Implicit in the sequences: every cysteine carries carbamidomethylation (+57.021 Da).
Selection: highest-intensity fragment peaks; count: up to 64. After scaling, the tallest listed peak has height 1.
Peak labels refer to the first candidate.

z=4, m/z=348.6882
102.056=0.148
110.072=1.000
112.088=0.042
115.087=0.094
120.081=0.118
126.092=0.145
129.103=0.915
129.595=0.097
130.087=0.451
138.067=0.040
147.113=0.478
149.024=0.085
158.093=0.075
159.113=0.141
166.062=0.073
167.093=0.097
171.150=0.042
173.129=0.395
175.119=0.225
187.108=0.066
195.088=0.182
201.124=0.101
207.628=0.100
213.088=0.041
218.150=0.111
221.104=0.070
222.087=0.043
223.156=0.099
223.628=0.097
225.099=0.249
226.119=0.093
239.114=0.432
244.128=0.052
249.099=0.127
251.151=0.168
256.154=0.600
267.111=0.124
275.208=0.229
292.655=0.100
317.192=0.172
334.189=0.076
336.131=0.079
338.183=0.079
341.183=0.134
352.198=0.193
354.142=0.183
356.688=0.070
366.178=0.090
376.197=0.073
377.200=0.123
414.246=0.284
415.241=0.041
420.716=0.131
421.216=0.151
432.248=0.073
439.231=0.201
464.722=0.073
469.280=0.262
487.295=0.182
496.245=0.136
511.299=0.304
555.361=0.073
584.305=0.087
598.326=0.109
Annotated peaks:
y1	147.11
y2	275.21
y6++	377.20
y7++	420.72
b2	239.11
b3	352.20
b4	439.23
y1-H2O	129.10
y1-NH3	130.09
y2-NH3++	129.60
y3-NH3++	187.11
y4-H2O	469.28
y5-H2O	598.33
b2-H2O	221.10
b3-H2O	334.19
b4-H2O	421.22
internal-SHE-H2O	336.13
internal-HLS	338.18
internal-PDK	341.18
internal-SHE	354.14
imm(E)	102.06
imm(H)	110.07
Top hit: THLSLSHEPDKK (0.99)
PTMs: none | Molecular formula: C60H98N18O20 | Calculated mass: 1390.7205 Da | Mass error: +2.3 ppm | Intensity explained: 50% | Bond coverage: 7 of 11 | Taxon: Mus musculus | Precursor neutral mass: 1390.724 Da | Residues the ladder does not order: T1-H2, H7-D10

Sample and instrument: In terms of species, the sample is from Mus musculus. Cleaved with trypsin. The measurements used Q Exactive as the mass spectrometer and HCD for fragmentation.